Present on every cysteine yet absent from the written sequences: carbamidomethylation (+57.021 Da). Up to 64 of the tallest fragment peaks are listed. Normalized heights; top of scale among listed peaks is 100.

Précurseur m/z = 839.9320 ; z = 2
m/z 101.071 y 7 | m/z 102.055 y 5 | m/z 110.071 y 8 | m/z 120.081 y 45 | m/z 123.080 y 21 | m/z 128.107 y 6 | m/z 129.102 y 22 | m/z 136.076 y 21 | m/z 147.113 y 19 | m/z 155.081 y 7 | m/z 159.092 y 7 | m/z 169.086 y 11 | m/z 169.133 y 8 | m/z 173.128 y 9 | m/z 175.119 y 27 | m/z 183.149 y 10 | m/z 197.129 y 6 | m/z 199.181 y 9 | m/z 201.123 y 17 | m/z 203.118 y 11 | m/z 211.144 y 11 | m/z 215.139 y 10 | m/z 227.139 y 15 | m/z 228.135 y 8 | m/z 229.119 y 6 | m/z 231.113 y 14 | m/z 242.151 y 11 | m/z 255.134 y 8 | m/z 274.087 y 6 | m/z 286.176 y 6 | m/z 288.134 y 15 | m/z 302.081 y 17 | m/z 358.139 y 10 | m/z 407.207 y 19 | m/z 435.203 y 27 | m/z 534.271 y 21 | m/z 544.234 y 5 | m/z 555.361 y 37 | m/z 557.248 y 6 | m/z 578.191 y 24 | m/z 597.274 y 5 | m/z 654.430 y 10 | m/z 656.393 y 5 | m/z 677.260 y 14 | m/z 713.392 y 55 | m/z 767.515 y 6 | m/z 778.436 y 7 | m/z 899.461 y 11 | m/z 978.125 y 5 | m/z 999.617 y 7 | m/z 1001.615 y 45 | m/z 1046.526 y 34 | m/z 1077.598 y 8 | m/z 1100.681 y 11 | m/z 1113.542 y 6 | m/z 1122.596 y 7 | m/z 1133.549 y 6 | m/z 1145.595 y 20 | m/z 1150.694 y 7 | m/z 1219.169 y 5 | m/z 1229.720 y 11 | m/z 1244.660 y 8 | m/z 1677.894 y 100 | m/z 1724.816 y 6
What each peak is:
mz,ion
120.081,immonium F
175.119,y_1
203.118,a_2
231.113,b_2
288.134,b_3
407.207,a_4
435.203,b_4
534.271,b_5
713.392,y_6
899.461,y_8
1046.526,y_9
1145.595,y_10
1244.660,y_11
Putative peptide: [+26.0157]-GFGFVVFADPNVLDR (confidence 0.85)
Modifications: an acetaldehyde adduct on the N-terminus; Monoisotopic mass: 1677.8515 Da; Mass error: -1.2 ppm; Matched intensity: 32%; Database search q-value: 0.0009; Stretches of unproven order: G1-F2, A8-D9, P10-D14

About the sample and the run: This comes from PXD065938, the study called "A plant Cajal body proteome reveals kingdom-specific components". Biological source: Nicotiana benthamiana. Sample details: material: leaf nuclear fractions and isolated Cajal bodies; extract: fluorescence-activated sorted nuclei and particles, crosslink reversed; method: label-free, Orbitrap Exploris 480, top20 HCD; pooled peak list. Digestion was done with trypsin. Fragments with a clear isotope pattern were recalculated as singly charged ions.